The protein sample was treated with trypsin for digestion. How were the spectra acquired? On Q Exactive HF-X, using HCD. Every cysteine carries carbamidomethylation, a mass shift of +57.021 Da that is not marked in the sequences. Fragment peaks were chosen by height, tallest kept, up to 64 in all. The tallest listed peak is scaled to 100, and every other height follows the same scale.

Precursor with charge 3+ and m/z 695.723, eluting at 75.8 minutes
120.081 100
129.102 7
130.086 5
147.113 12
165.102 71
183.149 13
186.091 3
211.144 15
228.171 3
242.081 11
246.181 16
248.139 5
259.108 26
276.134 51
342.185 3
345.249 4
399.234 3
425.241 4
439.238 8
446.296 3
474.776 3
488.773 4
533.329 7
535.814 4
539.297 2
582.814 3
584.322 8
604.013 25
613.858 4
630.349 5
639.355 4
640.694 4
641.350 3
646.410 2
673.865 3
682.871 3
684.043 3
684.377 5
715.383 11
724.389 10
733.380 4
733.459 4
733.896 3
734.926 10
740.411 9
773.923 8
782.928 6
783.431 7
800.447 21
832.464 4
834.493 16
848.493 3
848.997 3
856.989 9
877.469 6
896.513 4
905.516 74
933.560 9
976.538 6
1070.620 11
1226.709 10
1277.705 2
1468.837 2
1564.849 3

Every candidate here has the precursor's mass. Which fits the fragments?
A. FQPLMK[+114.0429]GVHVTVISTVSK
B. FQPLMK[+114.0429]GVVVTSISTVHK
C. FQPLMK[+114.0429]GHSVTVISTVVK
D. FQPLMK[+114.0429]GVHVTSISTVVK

D fits best.

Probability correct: 0.99
Explained peaks: 147.11 -> y1, 246.18 -> y2, 345.25 -> y3, 446.30 -> y4, 533.33 -> y5, 646.41 -> y6, 834.49 -> y8, 933.56 -> y9, 1070.62 -> y10, 535.81 -> y10++, 1226.71 -> y12, 613.86 -> y12++, 1468.84 -> y13, 734.93 -> y13++, 800.45 -> y14++, 856.99 -> y15++, 905.52 -> y16++, 604.01 -> y16+++, 276.13 -> b2, 129.10 -> y1-H2O, 130.09 -> y1-NH3, 228.17 -> y2-H2O, 896.51 -> y16-H2O++, 259.11 -> b2-NH3, 248.14 -> a2, 183.15 -> internal PL-CO, 211.14 -> internal PL, 342.19 -> internal PLM, 399.23 -> internal K[+114.0429]GV, 584.32 -> internal PLMK[+114.0429], 740.41 -> internal PLMK[+114.0429]GV, 120.08 -> imm. F